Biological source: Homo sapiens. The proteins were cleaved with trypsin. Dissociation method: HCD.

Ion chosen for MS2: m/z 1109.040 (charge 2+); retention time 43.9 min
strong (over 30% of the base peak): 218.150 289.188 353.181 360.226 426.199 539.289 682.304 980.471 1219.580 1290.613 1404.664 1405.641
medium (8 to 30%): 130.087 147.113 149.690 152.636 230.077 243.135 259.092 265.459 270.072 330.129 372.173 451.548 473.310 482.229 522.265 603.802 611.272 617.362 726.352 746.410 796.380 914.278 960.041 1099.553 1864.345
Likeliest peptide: QQLEEALNASQEEEGSLAAAK with an M+1 precursor
Confidence in the match: 0.85
Also possible: none of these (0.15)
Modified residues: none
Monoisotopic mass: 2215.0604 Da
Explained intensity: 62%
Bond coverage: 11 of 20
Taxon: Homo sapiens
Residues the ladder does not order: L3-L7, S10-E13, G15-S16
Annotation:
1219.580 → y12
980.471 → y19^2
289.188 → y3
1290.613 → y13
360.226 → y4
353.181 → b3-NH3
682.304 → b6-NH3
1404.664 → y14
218.150 → y2
617.362 → y7
330.129 → int(EEA)
473.310 → y5
243.135 → int(LE)
746.410 → y8
259.092 → int(EE)
611.272 → b5-NH3
482.229 → b4-NH3
147.113 → y1
130.087 → y1-NH3